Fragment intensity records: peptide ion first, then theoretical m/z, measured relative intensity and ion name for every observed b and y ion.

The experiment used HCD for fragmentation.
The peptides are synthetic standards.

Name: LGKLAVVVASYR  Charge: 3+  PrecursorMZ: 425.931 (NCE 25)
171.113 4 b2
175.119 4 y1
248.629 3 y4²⁺
291.702 3 b6²⁺
298.164 7 y5²⁺
299.208 3 b3
338.182 5 y2
341.237 5 b7²⁺
390.771 2 b8²⁺
412.292 3 b4
425.214 43 y3
483.329 7 b5
496.251 100 y4
581.851 2 y11²⁺
582.397 55 b6
595.320 64 y5
681.466 54 b7
694.388 9 y6
780.534 5 b8

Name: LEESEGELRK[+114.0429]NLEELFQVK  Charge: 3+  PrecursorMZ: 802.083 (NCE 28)
147.113 5 y1
243.134 46 b2
246.181 4 y2
261.158 2 y4²⁺
372.177 11 b3
374.240 4 y3
459.209 3 b4
521.308 6 y4
588.251 1 b5
634.392 4 y5
643.323 2 b10²⁺
700.344 5 b11²⁺
756.886 5 b12²⁺
759.425 10 y11²⁺
763.435 8 y6
815.967 15 y12²⁺
821.408 3 b13²⁺
880.489 6 y13²⁺
885.929 3 b14²⁺
892.477 13 y7
908.999 46 y14²⁺
942.471 3 b15²⁺
973.521 24 y15²⁺
1005.562 6 y8
1016.005 2 b16²⁺
1017.037 58 y16²⁺
1080.034 2 b17²⁺
1081.558 100 y17²⁺
1119.604 3 y9
1146.079 25 y18²⁺

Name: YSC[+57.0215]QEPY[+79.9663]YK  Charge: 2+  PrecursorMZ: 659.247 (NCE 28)
147.113 5 y1
251.103 11 b2
310.176 6 y2
411.133 4 b3
454.184 1 y6²⁺
534.199 28 y7²⁺
539.192 4 b4
553.206 5 y3
577.715 6 y8²⁺
650.259 100 y4
668.234 7 b5
779.301 10 y5
907.360 1 y6
1008.317 2 b7
1067.390 13 y7
1154.422 23 y8